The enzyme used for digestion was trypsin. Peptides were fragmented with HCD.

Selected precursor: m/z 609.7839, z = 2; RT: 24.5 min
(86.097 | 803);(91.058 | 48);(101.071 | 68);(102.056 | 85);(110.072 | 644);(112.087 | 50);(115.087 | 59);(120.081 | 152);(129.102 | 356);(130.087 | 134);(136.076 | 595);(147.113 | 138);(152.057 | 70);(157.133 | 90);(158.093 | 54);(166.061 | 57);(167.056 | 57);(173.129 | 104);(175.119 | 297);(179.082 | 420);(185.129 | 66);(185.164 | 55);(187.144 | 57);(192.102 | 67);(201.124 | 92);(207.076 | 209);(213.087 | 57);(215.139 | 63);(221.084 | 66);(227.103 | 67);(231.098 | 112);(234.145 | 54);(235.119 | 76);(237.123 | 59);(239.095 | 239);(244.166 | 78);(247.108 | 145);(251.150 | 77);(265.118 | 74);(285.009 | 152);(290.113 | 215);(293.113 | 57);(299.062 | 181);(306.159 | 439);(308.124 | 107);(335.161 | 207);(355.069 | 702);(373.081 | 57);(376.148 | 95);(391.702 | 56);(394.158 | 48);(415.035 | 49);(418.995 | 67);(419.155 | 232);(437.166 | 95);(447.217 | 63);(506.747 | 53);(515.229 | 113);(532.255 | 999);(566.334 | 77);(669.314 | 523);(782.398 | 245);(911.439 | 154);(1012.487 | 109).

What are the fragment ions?
86.097: imm L/I, 102.056: imm E, 110.072: imm H, 112.087: imm R-NH3, 136.076: imm Y, 158.093: y1-NH3, 175.119: y1, 179.082: a1, 207.076: b1, 213.087: internal TE-H2O, 227.103: internal PE, 231.098: internal TE, 235.119: internal HP, 251.150: internal IH, 290.113: b2-H2O, 306.159: y2, 308.124: b2, 335.161: y5^2, 391.702: y6^2, 419.155: b3-H2O, 437.166: b3, 447.217: y7-H2O^2, 506.747: y8^2, 515.229: y4-NH3, 532.255: y4, 669.314: y5, 782.398: y6, 911.439: y7, 1012.487: y8

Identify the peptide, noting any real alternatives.
(+43.01)-YTEIHPEMR (secure, 99%)